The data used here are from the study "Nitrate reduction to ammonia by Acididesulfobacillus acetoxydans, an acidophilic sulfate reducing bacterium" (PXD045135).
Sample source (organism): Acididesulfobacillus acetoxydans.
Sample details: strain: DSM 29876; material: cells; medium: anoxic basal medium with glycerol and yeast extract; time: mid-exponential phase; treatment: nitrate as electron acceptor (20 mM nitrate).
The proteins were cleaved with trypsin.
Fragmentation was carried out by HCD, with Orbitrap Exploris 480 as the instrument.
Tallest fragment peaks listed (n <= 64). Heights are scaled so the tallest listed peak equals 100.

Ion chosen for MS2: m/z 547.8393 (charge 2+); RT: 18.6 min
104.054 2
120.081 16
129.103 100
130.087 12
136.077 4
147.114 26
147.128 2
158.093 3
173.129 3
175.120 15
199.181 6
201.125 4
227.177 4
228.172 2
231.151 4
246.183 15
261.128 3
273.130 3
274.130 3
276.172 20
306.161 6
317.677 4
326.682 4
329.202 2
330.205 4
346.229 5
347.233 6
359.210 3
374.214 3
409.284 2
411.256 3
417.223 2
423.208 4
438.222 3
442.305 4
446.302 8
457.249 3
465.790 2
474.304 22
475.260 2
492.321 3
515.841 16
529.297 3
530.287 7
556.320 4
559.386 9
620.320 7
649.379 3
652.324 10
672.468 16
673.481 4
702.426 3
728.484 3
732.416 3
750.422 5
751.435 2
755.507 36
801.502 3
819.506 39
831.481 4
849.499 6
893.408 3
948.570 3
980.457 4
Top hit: FKM[Oxidation]LLTVVK, probability 99%
Modifications: oxidation on M3 | Molecular formula: C52H91N11O12S | Calculated monoisotopic mass: 1093.6569 Da | Precursor mass error: +6.5 ppm | Matched intensity: 76% | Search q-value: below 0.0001 | Protein's organism: Acididesulfobacillus acetoxydans | Measured neutral mass: 1093.664 Da
Interpreted peaks: 129.103 y1-H2O | 819.506 y7 | 755.507 y7-CH4SO | 147.114 y1 | 474.304 y8++ | 276.172 b2 | 515.841 parent-CH4SO++ | 120.081 imm F | 672.468 y6 | 246.183 y2 | 130.087 y1-NH3 | 559.386 y5 | 446.302 y4 | 849.499 b7 | 199.181 internal LL-CO | 750.422 b6 | 442.305 y8-CH4SO++ | 201.125 internal TV | 423.208 b3 | 227.177 internal LL | 831.481 b7-H2O | 359.210 b3-CH4SO | 374.214 internal M[Oxidation]LL | 649.379 b5 | 732.416 b6-H2O | 173.129 internal TV-CO | 948.570 b8 | 261.128 internal M[Oxidation]L | 801.502 y7-H2O | 465.790 y8-NH3++ | 475.260 internal M[Oxidation]LLT | 228.172 y2-H2O | 104.054 imm M